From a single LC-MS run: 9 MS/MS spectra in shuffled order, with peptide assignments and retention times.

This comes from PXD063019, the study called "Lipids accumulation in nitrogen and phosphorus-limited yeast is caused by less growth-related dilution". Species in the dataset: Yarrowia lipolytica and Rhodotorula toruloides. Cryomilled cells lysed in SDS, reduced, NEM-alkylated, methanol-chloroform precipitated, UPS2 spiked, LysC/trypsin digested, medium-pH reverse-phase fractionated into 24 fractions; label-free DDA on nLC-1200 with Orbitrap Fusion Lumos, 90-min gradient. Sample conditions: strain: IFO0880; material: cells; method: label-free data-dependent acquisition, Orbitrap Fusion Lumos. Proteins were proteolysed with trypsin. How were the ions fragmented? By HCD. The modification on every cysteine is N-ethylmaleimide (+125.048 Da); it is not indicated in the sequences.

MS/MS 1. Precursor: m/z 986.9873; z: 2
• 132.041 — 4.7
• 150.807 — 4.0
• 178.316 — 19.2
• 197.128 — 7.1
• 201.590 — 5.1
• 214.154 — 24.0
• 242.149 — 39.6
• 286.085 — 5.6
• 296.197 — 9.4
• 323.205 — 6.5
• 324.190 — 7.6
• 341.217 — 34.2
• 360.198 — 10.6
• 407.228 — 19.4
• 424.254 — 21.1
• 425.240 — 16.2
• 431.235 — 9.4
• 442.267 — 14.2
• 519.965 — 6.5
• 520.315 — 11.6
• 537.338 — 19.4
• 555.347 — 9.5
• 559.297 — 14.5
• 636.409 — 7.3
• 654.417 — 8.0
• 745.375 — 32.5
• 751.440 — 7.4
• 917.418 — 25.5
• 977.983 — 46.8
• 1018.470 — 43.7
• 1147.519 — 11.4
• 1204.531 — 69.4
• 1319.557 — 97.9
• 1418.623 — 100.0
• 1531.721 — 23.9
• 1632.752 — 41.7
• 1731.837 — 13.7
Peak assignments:
360.198: y3
431.235: y4
559.297: y5
745.375: y6
917.418: y8
1018.470: y9
1147.519: y10
1204.531: y11
1319.557: y12
1418.623: y13
1531.721: y14
1632.752: y15
1731.837: y16
242.149: b2
341.217: b3
442.267: b4
555.347: b5
654.417: b6
323.205: b3-H2O
324.190: b3-NH3
424.254: b4-H2O
425.240: b4-NH3
537.338: b5-H2O
636.409: b6-H2O
751.440: b7-H2O
214.154: a2
977.983: prec-H2O++
What it could be:
1. QLVTIVDGETGDWQAGQR | 99%
Elution time: 62.9 minutes

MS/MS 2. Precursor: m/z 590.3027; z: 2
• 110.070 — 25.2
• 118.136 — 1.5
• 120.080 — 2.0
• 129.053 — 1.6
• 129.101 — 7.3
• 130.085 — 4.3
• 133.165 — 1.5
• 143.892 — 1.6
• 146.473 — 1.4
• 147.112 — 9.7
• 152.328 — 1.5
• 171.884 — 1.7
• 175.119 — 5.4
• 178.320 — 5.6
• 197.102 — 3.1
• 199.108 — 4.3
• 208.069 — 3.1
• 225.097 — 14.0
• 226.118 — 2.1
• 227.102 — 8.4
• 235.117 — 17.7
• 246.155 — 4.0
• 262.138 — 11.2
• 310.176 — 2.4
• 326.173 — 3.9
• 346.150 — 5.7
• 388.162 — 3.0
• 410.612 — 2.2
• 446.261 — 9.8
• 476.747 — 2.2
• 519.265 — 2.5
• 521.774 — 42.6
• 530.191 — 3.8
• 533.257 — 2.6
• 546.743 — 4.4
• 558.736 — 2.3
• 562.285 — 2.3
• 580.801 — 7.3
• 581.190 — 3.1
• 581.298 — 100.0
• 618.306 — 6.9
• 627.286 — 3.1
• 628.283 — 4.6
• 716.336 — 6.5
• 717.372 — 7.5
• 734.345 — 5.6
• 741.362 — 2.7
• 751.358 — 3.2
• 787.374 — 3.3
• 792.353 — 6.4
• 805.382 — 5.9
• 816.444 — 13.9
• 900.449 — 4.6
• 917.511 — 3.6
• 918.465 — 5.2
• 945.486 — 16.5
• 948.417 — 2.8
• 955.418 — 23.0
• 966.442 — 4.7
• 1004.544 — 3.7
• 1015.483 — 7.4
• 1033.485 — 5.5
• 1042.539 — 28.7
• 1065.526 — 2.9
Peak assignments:
147.112: y1
262.138: y2
446.261: y4
618.306: y6
717.372: y7
816.444: y8
945.486: y9
1042.539: y10
521.774: y10++
235.117: b2
734.345: b7
805.382: b8
918.465: b9
1033.485: b10
129.101: y1-H2O
130.085: y1-NH3
346.150: b3-H2O
716.336: b7-H2O
787.374: b8-H2O
900.449: b9-H2O
1015.483: b10-H2O
581.298: prec-H2O++
199.108: internal-PE-CO
227.102: internal-PE
326.173: internal-PEV
110.070: H immonium
What it could be:
1. HPEVVGDALDK | 99%
Elution time: 31.3 minutes

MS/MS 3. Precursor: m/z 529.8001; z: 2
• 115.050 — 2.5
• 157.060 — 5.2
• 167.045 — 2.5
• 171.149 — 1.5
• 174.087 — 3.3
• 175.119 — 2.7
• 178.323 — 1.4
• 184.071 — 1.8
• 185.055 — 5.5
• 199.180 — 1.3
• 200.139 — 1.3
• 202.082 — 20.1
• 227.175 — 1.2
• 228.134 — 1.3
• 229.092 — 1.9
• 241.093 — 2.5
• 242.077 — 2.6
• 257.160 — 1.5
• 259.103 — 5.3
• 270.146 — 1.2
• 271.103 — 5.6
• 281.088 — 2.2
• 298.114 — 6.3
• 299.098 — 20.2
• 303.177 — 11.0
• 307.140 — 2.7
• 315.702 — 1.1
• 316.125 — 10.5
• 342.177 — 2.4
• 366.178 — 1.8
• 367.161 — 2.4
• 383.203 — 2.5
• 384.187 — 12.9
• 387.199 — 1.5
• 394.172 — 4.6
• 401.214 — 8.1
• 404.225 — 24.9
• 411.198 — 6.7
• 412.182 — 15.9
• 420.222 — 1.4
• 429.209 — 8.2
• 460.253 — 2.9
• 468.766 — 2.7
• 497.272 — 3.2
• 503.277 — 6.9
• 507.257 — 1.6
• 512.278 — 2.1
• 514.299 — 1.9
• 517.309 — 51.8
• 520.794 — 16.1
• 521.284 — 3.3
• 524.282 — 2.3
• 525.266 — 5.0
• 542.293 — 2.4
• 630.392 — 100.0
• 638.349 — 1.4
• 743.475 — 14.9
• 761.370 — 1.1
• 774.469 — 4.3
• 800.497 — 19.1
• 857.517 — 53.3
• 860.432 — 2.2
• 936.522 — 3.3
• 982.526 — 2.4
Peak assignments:
175.119: y1
303.177: y3
404.225: y4
517.309: y5
630.392: y6
315.702: y6++
743.475: y7
800.497: y8
857.517: y9
202.082: b2
259.103: b3
316.125: b4
429.209: b5
542.293: b6
387.199: y4-NH3
184.071: b2-H2O
185.055: b2-NH3
241.093: b3-H2O
242.077: b3-NH3
298.114: b4-H2O
299.098: b4-NH3
411.198: b5-H2O
412.182: b5-NH3
524.282: b6-H2O
525.266: b6-NH3
638.349: b7-NH3
174.087: a2
401.214: a5
514.299: a6
520.794: prec-H2O++
521.284: prec-NH3++
115.050: internal-GG
199.180: internal-II-CO
227.175: internal-II
228.134: internal-GGI
229.092: internal-NGG
342.177: internal-NGGI
What it could be:
1. SNGGIILTGAR | 98%
Elution time: 41.3 minutes

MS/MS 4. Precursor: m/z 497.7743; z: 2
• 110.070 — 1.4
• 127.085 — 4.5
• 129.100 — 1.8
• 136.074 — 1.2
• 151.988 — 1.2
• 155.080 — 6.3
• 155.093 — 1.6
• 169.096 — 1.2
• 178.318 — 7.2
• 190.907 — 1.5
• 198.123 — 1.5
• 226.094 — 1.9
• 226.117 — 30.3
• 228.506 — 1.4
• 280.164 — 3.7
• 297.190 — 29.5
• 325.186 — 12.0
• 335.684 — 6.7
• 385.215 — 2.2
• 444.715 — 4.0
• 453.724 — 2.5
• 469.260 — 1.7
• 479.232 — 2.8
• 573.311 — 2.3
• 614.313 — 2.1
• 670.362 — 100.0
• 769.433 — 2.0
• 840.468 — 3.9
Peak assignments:
573.311: y6
670.362: y7
335.684: y7++
769.433: y8
385.215: y8++
840.468: y9
469.260: y10++
155.080: b2
226.117: b3
325.186: b4
127.085: a2
198.123: a3
297.190: a4
169.096: internal-PA
What it could be:
1. GPAVPANAAAR | 99%
Elution time: 22.8 minutes

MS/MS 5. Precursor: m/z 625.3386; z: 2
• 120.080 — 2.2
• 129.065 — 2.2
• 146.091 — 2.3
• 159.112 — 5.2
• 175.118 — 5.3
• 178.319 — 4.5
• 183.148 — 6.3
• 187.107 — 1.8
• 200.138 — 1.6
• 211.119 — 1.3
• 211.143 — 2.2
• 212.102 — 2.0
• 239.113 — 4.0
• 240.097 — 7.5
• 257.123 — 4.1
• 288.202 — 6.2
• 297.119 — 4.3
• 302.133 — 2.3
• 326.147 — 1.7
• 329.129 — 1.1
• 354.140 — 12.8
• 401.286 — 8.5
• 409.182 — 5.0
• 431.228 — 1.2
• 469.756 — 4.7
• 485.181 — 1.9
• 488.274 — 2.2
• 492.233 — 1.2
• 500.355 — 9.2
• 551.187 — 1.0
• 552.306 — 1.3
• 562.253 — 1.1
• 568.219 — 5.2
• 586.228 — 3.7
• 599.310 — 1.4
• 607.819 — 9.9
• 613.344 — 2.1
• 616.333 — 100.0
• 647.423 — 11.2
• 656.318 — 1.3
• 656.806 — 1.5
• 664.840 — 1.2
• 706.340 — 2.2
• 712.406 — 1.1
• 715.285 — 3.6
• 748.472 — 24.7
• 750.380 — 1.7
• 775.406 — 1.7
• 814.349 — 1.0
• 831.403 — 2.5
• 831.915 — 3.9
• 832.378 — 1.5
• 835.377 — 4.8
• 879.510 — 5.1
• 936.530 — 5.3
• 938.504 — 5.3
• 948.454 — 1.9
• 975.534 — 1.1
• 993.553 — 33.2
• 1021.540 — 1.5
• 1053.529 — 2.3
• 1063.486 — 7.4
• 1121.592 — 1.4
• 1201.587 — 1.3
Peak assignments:
175.118: y1
288.202: y2
401.286: y3
500.355: y4
647.423: y5
748.472: y6
879.510: y7
936.530: y8
993.553: y9
257.123: b2
975.534: y9-H2O
488.274: y9-H2O++
552.306: y10-H2O++
239.113: b2-H2O
240.097: b2-NH3
297.119: b3-NH3
354.140: b4-NH3
485.181: b5-NH3
586.228: b6-NH3
616.333: prec-H2O++
120.080: F immonium
What it could be:
1. QQGGMTFVILR | 99%
Looks chimeric with: SVDIEVDMWR (2+), giving b2 187.107, b3 302.133, y6 835.377, y7 948.454, y8 1063.486
Elution time: 69.1 minutes

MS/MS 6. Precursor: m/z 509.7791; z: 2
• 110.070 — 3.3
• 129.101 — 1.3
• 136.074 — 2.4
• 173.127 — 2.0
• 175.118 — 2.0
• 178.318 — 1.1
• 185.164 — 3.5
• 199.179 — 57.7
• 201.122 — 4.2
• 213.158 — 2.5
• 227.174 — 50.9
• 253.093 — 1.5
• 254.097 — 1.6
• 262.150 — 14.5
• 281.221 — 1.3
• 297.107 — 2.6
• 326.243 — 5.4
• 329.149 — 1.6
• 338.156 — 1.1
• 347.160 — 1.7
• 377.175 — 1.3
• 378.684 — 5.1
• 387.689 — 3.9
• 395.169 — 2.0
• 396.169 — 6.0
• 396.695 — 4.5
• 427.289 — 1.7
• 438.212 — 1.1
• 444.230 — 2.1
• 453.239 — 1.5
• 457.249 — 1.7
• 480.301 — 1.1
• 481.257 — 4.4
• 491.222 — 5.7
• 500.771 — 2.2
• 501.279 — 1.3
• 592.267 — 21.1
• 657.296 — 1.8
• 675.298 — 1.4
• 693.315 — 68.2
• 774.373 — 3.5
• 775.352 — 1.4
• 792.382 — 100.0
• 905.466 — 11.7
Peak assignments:
175.118: y1
262.150: y2
377.175: y3
491.222: y4
592.267: y5
693.315: y6
347.160: y6++
792.382: y7
396.695: y7++
905.466: y8
453.239: y8++
227.174: b2
326.243: b3
427.289: b4
675.298: y6-H2O
338.156: y6-H2O++
774.373: y7-H2O
775.352: y7-NH3
387.689: y7-H2O++
444.230: y8-H2O++
199.179: a2
500.771: prec-H2O++
173.127: internal-VT-CO
185.164: internal-LV-CO
201.122: internal-VT
213.158: internal-LV
What it could be:
1. LLVTTNDSR | 99%
Elution time: 31.5 minutes

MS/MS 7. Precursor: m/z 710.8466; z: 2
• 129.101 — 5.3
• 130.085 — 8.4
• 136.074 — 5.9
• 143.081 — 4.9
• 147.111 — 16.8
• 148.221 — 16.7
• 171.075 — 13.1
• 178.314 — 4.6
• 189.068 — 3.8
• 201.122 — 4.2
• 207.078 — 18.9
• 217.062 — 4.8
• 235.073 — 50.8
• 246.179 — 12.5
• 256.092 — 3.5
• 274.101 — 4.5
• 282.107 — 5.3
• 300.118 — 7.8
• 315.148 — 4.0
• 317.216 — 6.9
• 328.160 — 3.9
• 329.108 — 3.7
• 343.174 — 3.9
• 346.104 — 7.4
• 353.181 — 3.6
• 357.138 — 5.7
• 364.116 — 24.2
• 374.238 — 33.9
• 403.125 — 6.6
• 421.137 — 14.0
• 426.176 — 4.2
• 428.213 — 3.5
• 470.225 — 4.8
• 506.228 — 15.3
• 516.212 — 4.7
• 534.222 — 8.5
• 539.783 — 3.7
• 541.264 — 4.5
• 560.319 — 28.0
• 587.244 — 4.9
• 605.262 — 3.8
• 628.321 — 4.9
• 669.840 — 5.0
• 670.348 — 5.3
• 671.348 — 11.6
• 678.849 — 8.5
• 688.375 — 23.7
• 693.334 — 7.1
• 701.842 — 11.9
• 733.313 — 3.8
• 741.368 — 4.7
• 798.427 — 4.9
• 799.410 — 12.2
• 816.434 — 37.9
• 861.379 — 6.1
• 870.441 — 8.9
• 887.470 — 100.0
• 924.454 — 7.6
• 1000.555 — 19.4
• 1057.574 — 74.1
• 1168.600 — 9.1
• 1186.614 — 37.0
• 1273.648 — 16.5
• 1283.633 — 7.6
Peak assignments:
147.111: y1
246.179: y2
317.216: y3
374.238: y4
560.319: y5
688.375: y6
816.434: y7
887.470: y8
1000.555: y9
1057.574: y10
1186.614: y11
1273.648: y12
235.073: b2
364.116: b3
421.137: b4
534.222: b5
605.262: b6
733.313: b7
861.379: b8
129.101: y1-H2O
130.085: y1-NH3
671.348: y6-NH3
799.410: y7-NH3
870.441: y8-NH3
1168.600: y11-H2O
628.321: y12-H2O++
171.075: b2-CH4SO
217.062: b2-H2O
300.118: b3-CH4SO
346.104: b3-H2O
357.138: b4-CH4SO
403.125: b4-H2O
470.225: b5-CH4SO
516.212: b5-H2O
587.244: b6-H2O
207.078: a2
506.228: a5
678.849: prec-CH4SO++
701.842: prec-H2O++
256.092: internal-SEG-H2O
274.101: internal-SEG
328.160: internal-AQQ
What it could be:
1. M[Oxidation]SEGLAQQWGAVK | 99%
Elution time: 47.8 minutes

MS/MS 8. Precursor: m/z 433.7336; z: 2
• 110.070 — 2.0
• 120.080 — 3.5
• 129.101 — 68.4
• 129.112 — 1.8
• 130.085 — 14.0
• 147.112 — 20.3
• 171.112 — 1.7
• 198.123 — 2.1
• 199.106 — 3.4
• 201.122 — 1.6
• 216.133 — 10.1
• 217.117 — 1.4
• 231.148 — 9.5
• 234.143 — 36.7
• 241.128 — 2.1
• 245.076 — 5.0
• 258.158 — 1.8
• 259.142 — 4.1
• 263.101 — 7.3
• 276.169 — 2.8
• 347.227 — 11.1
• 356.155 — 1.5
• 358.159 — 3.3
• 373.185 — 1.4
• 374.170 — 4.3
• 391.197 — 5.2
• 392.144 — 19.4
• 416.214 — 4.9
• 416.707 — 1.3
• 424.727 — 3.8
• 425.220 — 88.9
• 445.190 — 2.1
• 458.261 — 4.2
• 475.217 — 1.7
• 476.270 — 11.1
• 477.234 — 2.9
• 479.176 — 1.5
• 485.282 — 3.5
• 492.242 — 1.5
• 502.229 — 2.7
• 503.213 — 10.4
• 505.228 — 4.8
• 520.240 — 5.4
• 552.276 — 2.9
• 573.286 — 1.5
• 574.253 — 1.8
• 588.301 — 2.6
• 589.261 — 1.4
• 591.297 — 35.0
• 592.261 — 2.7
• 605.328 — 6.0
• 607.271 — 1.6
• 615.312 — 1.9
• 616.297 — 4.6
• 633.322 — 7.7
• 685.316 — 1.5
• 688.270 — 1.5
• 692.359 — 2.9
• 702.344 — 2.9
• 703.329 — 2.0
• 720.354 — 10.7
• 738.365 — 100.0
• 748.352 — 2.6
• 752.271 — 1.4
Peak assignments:
147.112: y1
234.143: y2
347.227: y3
476.270: y4
591.297: y5
738.365: y6
276.169: b2
391.197: b3
520.240: b4
633.322: b5
720.354: b6
129.101: y1-H2O
130.085: y1-NH3
216.133: y2-H2O
217.117: y2-NH3
458.261: y4-H2O
573.286: y5-H2O
258.158: b2-H2O
259.142: b2-NH3
373.185: b3-H2O
374.170: b3-NH3
502.229: b4-H2O
503.213: b4-NH3
615.312: b5-H2O
616.297: b5-NH3
702.344: b6-H2O
703.329: b6-NH3
492.242: a4
605.328: a5
692.359: a6
424.727: prec-H2O++
425.220: prec-NH3++
201.122: internal-IS
245.076: internal-DE
263.101: internal-FD
358.159: internal-DEI
392.144: internal-FDE
445.190: internal-DEIS
505.228: internal-FDEI
120.080: F immonium
What it could be:
1. KFDEISK | 99%
Elution time: 20.5 minutes

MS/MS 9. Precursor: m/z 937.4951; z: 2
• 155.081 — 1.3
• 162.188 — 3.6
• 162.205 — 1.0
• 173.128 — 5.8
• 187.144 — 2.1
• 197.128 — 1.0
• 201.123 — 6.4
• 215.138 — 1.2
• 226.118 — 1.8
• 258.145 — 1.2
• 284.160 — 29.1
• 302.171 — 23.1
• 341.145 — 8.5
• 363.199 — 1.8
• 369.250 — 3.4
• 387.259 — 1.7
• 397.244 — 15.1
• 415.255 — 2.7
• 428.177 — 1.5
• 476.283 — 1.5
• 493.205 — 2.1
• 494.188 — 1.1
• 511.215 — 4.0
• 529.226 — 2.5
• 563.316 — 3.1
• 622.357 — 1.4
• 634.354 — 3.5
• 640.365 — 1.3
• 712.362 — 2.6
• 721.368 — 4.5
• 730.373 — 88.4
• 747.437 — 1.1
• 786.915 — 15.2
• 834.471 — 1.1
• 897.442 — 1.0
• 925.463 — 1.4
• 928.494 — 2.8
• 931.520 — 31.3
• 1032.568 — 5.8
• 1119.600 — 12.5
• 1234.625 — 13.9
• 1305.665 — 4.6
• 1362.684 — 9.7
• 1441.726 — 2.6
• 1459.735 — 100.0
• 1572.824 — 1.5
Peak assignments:
363.199: y3
476.283: y4
563.316: y5
634.354: y6
747.437: y7
834.471: y8
931.520: y9
1032.568: y10
1119.600: y11
1234.625: y12
1305.665: y13
1362.684: y14
1459.735: y15
730.373: y15++
1572.824: y16
786.915: y16++
201.123: b2
302.171: b3
415.255: b4
640.365: b7
1441.726: y15-H2O
721.368: y15-H2O++
284.160: b3-H2O
397.244: b4-H2O
622.357: b7-H2O
925.463: b10-H2O
173.128: a2
387.259: a4
928.494: prec-H2O++
155.081: internal-PG
187.144: internal-LT-CO
197.128: internal-LT-H2O
215.138: internal-LT
226.118: internal-PGA
341.145: internal-PGAD
428.177: internal-PGADS
529.226: internal-PGADST
What it could be:
1. SLTLPGADSTPSLASLTSR | 99%
Elution time: 75.8 minutes